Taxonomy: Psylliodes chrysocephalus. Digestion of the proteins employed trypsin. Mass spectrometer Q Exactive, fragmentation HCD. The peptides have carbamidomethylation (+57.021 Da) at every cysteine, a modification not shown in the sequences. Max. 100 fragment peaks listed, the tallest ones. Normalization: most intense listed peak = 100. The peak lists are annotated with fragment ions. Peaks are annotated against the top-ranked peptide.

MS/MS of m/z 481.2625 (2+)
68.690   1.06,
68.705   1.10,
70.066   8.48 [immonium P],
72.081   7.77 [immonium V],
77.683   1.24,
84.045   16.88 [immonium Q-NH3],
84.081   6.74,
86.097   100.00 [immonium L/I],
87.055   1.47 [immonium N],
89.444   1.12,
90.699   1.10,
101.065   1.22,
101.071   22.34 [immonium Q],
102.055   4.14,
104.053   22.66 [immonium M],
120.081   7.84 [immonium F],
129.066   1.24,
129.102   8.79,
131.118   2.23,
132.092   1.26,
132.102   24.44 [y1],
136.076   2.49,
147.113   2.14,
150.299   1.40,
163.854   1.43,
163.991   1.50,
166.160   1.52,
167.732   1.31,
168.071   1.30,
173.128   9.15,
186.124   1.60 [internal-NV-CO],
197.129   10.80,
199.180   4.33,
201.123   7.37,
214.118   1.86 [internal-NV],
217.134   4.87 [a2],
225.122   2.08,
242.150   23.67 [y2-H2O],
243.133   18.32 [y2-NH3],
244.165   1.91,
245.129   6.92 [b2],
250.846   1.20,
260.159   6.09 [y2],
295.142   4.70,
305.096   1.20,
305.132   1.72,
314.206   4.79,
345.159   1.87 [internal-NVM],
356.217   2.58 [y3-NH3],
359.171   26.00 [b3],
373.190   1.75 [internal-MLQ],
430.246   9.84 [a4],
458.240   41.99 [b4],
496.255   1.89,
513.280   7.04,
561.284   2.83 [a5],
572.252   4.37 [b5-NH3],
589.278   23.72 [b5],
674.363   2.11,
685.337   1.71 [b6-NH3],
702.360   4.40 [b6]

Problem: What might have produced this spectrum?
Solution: PFNVMLQL (99%)

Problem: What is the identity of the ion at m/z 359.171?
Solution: It is b3 at m/z 359.171: the first 3 residues (PFN), charge 1+.

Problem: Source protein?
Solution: Uncharacterized protein (PSYICH_LOCUS10994, A0A9P0D3R4), residues 2 to 9.